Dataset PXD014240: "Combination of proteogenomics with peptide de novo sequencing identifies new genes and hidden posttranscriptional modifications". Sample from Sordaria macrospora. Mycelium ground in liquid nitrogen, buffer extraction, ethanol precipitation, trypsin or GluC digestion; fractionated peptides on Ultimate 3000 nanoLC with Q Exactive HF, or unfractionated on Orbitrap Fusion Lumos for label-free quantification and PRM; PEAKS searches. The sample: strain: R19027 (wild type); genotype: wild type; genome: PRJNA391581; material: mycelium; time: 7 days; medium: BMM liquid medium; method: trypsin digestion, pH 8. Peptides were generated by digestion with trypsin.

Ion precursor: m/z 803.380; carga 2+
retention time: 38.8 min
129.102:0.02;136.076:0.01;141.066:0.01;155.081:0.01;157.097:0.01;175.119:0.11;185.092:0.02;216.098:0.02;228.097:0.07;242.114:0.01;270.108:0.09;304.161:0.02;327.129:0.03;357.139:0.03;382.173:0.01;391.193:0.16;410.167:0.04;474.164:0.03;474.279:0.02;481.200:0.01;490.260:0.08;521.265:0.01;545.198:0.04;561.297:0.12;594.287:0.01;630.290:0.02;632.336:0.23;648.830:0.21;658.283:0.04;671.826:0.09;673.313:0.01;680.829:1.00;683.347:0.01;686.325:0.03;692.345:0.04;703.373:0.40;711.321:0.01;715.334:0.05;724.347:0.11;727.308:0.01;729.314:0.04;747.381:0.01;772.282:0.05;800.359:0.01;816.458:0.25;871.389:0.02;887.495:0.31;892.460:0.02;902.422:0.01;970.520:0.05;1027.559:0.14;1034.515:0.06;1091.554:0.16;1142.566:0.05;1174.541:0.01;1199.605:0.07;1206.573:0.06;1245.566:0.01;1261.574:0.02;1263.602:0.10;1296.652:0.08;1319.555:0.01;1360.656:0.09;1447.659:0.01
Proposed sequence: GTSPGDGM(ox)ALAAAVSER (secure, 99%)
Molecular formula: C64H108N20O26S | Explained intensity: 88% | Bonds covered: 15 of 16 | Precursor neutral mass: 1604.745 Da
Peak annotations:
y14^2+	680.829
y7	703.373
y9	887.495
y8	816.458
y6	632.336
y14-CH4SO^2+	648.830
y3	391.193
y11	1091.554
y11-CH4SO	1027.559
y5	561.297
y15^2+	724.347
y1	175.119
y13	1263.602
y14-H2O^2+	671.826
int(PGD)	270.108
y14	1360.656
y14-CH4SO	1296.652
y4	490.260
y13-CH4SO	1199.605
b3-H2O	228.097
y12	1206.573
y10	1034.515
y15-H2O^2+	715.334
b9-H2O	772.282
int(PGDGM(ox)A)	545.198
y15-CH4SO^2+	692.345
int(SPGD)	357.139
int(PGDG)	327.129
int(PGDGM(ox))	474.164
y2	304.161
int(SP)	185.092
int(PG)	155.081
int(SP-CO)	157.097
b2-H2O	141.066
b5-H2O	382.173
int(SPG)	242.114